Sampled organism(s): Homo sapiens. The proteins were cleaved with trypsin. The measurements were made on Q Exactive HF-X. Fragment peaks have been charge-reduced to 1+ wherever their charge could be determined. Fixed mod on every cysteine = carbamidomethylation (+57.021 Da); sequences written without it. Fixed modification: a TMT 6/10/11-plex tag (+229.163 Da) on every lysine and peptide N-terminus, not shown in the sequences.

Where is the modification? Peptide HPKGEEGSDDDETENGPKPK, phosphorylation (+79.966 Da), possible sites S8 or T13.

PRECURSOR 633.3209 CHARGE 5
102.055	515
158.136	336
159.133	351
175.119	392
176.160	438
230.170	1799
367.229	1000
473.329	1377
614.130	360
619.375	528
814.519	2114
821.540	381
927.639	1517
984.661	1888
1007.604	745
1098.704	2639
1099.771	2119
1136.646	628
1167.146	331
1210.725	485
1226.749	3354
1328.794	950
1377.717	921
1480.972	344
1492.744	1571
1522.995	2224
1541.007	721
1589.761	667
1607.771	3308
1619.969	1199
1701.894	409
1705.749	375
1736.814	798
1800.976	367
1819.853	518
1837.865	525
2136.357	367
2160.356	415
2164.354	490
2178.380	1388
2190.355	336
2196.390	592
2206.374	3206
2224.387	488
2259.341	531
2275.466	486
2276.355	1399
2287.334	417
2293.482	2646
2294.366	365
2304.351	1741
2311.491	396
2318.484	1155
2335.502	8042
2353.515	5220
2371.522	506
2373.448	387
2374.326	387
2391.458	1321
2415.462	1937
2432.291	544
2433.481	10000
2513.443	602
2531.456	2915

Modified at S8: HPKGEEGS(+79.97)DDDETENGPKPK. Judged by y8 at 1328.794 and b11 at 1705.749, the fit is to S8 and not to T13.

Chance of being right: 0.99
Peak identities:
* 1607.771 = b11-H3PO4
* 1098.704 = y6
* 984.661 = y5
* 230.170 = intact tag
* 1492.744 = b10-H3PO4
* 927.639 = y4
* 473.329 = y2
* 367.229 = b1
* 1328.794 = y8
* 1377.717 = b9-H3PO4
* 1736.814 = b12-H3PO4
* 1007.604 = b5
* 1136.646 = b6
* 1837.865 = b13-H3PO4
* 102.055 = E immonium
* 1210.725 = y7-NH3
* 821.540 = b3
* 1705.749 = b11